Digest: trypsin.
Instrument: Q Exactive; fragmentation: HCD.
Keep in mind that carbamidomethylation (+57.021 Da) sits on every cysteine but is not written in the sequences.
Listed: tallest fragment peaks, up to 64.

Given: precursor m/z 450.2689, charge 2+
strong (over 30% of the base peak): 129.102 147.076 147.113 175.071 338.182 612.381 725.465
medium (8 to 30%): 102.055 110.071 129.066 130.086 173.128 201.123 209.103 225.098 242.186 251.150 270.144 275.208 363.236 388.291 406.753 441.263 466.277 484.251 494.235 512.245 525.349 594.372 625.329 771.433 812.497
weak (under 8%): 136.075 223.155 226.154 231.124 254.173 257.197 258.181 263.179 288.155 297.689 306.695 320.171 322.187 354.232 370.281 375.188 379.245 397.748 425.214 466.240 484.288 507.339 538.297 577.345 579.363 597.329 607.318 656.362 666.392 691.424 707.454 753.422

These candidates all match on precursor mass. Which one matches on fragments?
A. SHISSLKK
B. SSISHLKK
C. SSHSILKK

(B)
b and y ions with a match: 11 for A, 17 for B and 11 for C.

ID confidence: almost certain
Peak assignments: y_1 147.113, y_2 275.208, y_3 388.291, y_4 525.349, y_4²⁺ 263.179, y_5 612.381, y_5²⁺ 306.695, y_6 725.465, y_6²⁺ 363.236, y_7 812.497, y_7²⁺ 406.753, b_2 175.071, b_3 288.155, b_4 375.188, b_5 512.245, b_6 625.329, b_7 753.422, y_1-H2O 129.102, y_1-NH3 130.086, y_2-H2O 257.197, y_2-NH3 258.181, y_3-H2O 370.281, y_4-H2O 507.339, y_5-H2O 594.372, y_5-H2O²⁺ 297.689, y_6-H2O 707.454, y_6-H2O²⁺ 354.232, y_7-H2O²⁺ 397.748, b_3-H2O 270.144, b_5-H2O 494.235, b_6-H2O 607.318, a_2 147.076, a_5 484.251, prec-H2O²⁺ 441.263, internal-SI-CO 173.128, internal-SI 201.123, internal-HL-CO 223.155, internal-SH 225.098, internal-LK 242.186, internal-HL 251.150, internal-ISH-H2O 320.171, internal-ISH 338.182, internal-HLK 379.245, internal-SISH 425.214, internal-SHLK 466.277, imm(H) 110.071